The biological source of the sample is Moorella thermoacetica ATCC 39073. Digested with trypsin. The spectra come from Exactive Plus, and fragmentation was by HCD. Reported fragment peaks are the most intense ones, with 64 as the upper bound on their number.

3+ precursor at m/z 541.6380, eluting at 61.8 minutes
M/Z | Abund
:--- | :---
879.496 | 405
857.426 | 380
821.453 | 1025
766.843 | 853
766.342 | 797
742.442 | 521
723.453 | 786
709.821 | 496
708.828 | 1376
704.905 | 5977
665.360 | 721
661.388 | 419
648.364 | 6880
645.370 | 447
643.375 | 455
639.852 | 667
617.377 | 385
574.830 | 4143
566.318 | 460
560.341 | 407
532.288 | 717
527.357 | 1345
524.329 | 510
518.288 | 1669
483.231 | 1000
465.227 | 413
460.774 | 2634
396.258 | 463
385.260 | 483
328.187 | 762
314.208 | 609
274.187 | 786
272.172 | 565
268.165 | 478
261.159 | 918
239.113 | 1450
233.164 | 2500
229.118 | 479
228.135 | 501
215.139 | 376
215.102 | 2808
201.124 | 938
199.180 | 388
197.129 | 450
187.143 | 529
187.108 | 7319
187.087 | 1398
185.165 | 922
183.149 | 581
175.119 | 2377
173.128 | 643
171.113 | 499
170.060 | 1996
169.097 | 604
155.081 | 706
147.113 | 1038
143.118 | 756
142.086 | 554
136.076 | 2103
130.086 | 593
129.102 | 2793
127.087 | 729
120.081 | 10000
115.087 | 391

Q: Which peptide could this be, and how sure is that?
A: DVLFIDEIHRLPR
Chance of being right: 99%

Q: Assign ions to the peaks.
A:
mz,ion
120.081,F immonium
187.108,a2
648.364,y10 2+
704.905,y11 2+
574.830,y9 2+
215.102,b2
460.774,y7 2+
233.164,internal-LF-CO
175.119,y1
518.288,y8 2+
201.124,internal-ID-CO
261.159,internal-LF
328.187,b3
639.852,y10-NH3 2+
272.172,y2
524.329,y4-NH3
229.118,internal-ID
566.318,y9-NH3 2+
661.388,y5-NH3